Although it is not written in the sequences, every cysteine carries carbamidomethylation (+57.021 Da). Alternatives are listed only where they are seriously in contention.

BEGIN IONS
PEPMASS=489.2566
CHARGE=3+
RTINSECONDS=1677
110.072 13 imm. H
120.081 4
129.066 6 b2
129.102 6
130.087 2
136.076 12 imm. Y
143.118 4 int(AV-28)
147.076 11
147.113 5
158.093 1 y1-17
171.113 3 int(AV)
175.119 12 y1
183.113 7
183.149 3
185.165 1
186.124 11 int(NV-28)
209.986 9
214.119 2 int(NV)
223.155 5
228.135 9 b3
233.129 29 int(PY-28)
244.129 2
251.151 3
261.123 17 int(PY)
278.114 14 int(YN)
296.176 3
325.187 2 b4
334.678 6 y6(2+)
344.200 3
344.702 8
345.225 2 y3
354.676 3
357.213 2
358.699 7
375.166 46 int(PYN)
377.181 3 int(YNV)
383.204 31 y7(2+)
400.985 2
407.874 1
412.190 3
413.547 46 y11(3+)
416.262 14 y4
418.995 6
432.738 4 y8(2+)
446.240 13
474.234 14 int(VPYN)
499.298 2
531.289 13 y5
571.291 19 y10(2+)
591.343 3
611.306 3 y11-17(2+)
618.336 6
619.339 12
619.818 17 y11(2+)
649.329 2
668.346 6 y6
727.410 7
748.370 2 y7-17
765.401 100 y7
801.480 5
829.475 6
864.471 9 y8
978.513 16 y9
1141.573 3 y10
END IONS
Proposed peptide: AGVPYNVPHDAAVR (confidence 99%)
PTMs: none | Calculated mass: 1464.7474 Da | Precursor error: +0.4 ppm | Explained intensity: 76% | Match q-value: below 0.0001 | Source protein: Xaa-Pro aminopeptidase (pepQ, Q0KEB5) | Residues: 316-329 | Observed mass: 1464.748 Da | Residues the ladder does not order: A1-G2, A12-V13

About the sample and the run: Sample: Cupriavidus necator H16. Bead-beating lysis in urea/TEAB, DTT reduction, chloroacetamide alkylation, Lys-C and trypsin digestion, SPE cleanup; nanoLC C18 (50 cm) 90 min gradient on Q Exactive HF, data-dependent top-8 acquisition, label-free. The sample: strain: H16 (DSM 428); genome: GCA_000009285.2; material: whole cells; setting: chemostat steady state; medium: minimal medium, ammonium limitation (fructose carbon source); dilution rate: 0.20 per hour. Enzyme: trypsin. Run on Q Exactive HF, fragmented with HCD.